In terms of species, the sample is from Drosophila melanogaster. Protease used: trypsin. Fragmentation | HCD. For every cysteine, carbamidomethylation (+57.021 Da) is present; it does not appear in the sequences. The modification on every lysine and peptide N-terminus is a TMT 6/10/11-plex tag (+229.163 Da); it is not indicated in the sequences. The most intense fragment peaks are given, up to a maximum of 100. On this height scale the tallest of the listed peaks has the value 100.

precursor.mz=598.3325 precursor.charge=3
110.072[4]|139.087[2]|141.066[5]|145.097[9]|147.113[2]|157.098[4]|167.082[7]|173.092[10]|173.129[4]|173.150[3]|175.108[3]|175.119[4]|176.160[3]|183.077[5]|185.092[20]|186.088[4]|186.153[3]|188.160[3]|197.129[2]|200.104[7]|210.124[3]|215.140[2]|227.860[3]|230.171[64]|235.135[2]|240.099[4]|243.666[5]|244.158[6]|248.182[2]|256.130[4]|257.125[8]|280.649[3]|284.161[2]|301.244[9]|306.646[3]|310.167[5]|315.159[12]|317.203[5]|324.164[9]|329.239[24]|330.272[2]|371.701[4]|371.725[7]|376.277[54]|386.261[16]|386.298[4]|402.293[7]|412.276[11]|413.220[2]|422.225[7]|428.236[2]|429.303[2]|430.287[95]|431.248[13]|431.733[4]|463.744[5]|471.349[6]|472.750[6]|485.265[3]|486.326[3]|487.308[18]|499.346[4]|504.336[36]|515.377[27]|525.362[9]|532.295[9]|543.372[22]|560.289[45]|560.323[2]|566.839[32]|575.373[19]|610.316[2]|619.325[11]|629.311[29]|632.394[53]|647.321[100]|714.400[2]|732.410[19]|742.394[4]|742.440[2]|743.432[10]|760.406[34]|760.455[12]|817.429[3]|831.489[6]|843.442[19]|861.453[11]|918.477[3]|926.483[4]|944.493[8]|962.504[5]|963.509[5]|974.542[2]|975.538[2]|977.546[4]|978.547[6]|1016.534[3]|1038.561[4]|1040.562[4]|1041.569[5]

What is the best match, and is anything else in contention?
SNESITTAQGAQK
P(correct): 0.99

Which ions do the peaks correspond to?
145.097 TA-CO internal; 173.092 TA internal; 186.088 QG internal; 197.129 IT-H2O internal; 200.104 AQ internal; 215.140 IT internal; 230.171 cleaved tag; 244.158 y2-NH3 2+; 257.125 AQG internal; 317.203 b1; 376.277 y1; 431.248 b2; 486.326 y2-H2O; 487.308 y2-NH3; 504.336 y2; 532.295 a3; 560.289 b3; 575.373 y3; 619.325 a4; 629.311 b4-H2O; 632.394 y4; 647.321 b4; 732.410 a5; 742.394 b5-H2O; 743.432 y5-NH3; 760.406 b5; 760.455 y5; 831.489 y6; 843.442 b6-H2O; 861.453 b6; 944.493 b7-H2O; 962.504 b7; 963.509 b7 13C